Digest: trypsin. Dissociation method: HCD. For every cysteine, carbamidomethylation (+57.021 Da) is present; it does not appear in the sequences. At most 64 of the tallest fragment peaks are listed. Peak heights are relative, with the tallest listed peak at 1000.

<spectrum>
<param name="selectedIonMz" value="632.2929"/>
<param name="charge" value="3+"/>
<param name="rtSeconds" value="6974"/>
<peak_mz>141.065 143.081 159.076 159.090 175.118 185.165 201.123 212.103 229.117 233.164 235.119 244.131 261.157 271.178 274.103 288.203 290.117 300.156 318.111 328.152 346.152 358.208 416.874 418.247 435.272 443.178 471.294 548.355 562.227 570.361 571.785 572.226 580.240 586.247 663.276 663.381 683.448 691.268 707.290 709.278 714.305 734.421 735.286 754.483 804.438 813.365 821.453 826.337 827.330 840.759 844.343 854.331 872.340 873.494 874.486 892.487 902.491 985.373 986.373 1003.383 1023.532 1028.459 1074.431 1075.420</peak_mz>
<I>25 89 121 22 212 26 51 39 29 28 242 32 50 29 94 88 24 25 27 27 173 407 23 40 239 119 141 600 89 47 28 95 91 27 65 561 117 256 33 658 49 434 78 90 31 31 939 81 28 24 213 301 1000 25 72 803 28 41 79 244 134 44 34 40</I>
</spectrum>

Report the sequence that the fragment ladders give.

A neutral mass of 1893.857 Da follows from the precursor at m/z 632.2929 with charge 3+.

y ladder, starting at 19.018 for water plus a proton, read from the C-terminus:
y1 175.118: +156.100 = R
y2 288.203: +113.085 = L/I
y3 435.272: +147.069 = F
y4 548.355: +113.083 = L/I
y5 663.381: +115.026 = D
y6 734.421: +71.040 = A
y7 821.453: +87.032 = S
y8 892.487: +71.034 = A
y9 1023.532: +131.045 = M
Spacing between the final y ion and MH+: 871.33 = a gap that this step does not resolve

The b-ion series, read from the N-terminus, with a start of 1.007 (one proton):
b2 235.119: +234.112 = possibly A + Y, or F + S, or H + P
b 580.240: +345.121 = a gap that this step does not resolve
b 709.278: +129.038 = E
b 872.340: +163.062 = Y
b 1003.383: +131.043 = M
b 1074.431: +71.048 = A

These singly charged ions give only part of the sequence: [234.112 Da][345.121 Da]EYMASADLFLR. Mass does not tell L from I, so L stands for either.

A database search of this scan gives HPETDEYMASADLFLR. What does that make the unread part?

234.112 Da is HP, whose residues add up to 234.112.
345.121 Da is ETD, whose residues add up to 345.117.
Peptide mass: 1893.857 Da (calculated).

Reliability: very high
Peak labels:
141.065,int. AS-H2O
159.076,int. AS
175.118,y1
201.123,int. DL-CO
229.117,int. DL
235.119,b2
271.178,y2-NH3
274.103,int. SAD
288.203,y2
290.117,int. MAS
300.156,int. ADL
328.152,int. PET
346.152,b3-H2O
418.247,y3-NH3
435.272,y3
443.178,int. PETD
548.355,y4
562.227,b5-H2O
572.226,b10-H2O++
580.240,b5
663.381,y5
691.268,b6-H2O
709.278,b6
734.421,y6
735.286,int. PETDEY
821.453,y7
844.343,a7
854.331,b7-H2O
872.340,b7
874.486,y8-H2O
892.487,y8
985.373,b8-H2O
1003.383,b8
1023.532,y9
1074.431,b9